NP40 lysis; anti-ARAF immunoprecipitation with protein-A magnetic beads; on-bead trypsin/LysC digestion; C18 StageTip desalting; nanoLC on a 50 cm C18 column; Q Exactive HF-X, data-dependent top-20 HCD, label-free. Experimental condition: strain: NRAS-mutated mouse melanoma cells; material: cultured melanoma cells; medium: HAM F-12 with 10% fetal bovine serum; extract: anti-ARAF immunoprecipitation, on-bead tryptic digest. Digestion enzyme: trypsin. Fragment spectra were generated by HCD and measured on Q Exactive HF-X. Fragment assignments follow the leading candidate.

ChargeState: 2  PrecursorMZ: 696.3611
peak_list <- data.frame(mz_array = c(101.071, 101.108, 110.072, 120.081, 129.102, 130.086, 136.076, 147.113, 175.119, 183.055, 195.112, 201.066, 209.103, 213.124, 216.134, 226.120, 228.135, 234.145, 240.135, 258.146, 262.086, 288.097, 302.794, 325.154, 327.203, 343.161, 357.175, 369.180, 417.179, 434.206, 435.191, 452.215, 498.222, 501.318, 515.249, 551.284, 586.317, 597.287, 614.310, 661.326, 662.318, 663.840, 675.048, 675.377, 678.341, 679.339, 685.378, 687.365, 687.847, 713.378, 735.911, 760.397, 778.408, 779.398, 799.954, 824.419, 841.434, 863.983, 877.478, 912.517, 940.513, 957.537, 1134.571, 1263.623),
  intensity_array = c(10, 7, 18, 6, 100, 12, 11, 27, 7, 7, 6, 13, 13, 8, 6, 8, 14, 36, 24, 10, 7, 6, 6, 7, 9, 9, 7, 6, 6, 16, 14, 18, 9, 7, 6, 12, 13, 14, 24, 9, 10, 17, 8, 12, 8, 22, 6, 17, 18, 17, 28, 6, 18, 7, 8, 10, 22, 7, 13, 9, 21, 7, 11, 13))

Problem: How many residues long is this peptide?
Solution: A total of 11 residues.

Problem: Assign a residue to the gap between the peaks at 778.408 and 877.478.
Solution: Observed 99.070, residue mass 99.068, matched to valine (V).

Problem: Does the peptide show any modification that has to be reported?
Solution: Yes, the peptide is modified: dioxidation on W9.

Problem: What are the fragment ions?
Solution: y1 = 147.113, y2 = 234.145, y3 = 452.215, y4 = 551.284, y5 = 679.339, y6 = 778.408, y7 = 877.478, y9 = 1134.571, y10 = 1263.623, b2 = 258.146, b4 = 515.249, b5 = 614.310, b6 = 713.378, b7 = 841.434, b8 = 940.513, y1-H2O = 129.102, y1-NH3 = 130.086, y2-H2O = 216.134, y3-H2O = 434.206, y3-NH3 = 435.191, y5-H2O = 661.326, y5-NH3 = 662.318, y6-H2O = 760.397, b2-H2O = 240.135, b3-H2O = 369.180, b4-NH3 = 498.222, b5-NH3 = 597.287, b7-NH3 = 824.419, a1 = 101.108, a5 = 586.317, a8 = 912.517, prec-H2O^2 = 687.365, prec-NH3^2 = 687.847, internal QV = 228.135, internal QVV = 327.203, internal EQV = 357.175, imm. Q = 101.071

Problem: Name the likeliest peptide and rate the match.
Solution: KEEQVVQVW(diox)SK 90%

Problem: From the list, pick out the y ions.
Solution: y1, y2, y3, y4, y5, y6, y7, y9 and y10.